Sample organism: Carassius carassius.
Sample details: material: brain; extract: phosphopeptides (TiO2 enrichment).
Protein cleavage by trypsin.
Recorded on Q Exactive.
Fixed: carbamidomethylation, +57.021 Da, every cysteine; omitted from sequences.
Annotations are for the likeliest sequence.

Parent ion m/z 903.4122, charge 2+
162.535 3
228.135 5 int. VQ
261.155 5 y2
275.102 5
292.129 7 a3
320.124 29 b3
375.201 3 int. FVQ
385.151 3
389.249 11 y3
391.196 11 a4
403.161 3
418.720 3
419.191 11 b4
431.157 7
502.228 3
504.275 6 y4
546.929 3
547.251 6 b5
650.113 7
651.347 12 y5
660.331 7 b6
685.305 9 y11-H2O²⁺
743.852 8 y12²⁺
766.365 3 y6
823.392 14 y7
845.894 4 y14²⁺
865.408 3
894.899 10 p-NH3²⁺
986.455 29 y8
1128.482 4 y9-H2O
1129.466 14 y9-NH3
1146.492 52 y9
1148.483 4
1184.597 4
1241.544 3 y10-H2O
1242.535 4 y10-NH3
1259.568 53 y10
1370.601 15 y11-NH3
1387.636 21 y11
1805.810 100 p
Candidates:
1) N[+0.9840]GFVQLCYGDFDKNK (confidence 0.99)
PTMs: deamidation on N1
Elemental formula: C80H116N20O26S
Stretches of unproven order: G2-F3, N14-K15